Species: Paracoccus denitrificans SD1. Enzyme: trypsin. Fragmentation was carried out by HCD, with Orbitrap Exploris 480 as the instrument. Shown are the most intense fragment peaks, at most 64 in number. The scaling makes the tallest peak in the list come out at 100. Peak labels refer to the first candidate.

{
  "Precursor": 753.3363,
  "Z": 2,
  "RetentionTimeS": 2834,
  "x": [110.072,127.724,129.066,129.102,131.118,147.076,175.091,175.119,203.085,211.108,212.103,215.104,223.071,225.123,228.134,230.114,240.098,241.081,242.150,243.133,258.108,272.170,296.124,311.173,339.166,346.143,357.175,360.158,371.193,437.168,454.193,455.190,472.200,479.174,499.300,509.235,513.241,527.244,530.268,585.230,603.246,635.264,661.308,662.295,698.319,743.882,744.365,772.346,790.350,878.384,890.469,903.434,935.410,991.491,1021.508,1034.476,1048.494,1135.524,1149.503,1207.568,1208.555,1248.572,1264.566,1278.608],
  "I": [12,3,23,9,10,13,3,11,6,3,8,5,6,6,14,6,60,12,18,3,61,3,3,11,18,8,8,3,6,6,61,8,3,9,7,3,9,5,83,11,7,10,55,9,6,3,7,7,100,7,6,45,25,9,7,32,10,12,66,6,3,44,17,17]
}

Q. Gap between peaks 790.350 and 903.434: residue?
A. The residue matching the gap of 113.084 is leucine or isoleucine (L/I), residue mass 113.084.

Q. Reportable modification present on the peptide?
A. No, none.

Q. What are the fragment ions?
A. 175.12 = y1 | 530.27 = y5 | 661.31 = y6 | 790.35 = y7 | 903.43 = y8 | 1034.48 = y9 | 1149.50 = y10 | 1248.57 = y11 | 258.11 = b2 | 357.18 = b3 | 472.20 = b4 | 603.25 = b5 | 513.24 = y5-NH3 | 772.35 = y7-H2O | 240.10 = b2-H2O | 241.08 = b2-NH3 | 339.17 = b3-H2O | 454.19 = b4-H2O | 585.23 = b5-H2O | 698.32 = b6-H2O | 230.11 = a2 | 215.10 = internal VD | 225.12 = internal IE-H2O | 228.13 = internal QV | 243.13 = internal IE | 346.14 = internal VDM | 360.16 = internal DMI

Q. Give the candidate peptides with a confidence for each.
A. EQVDMIEMPSGNR [99%]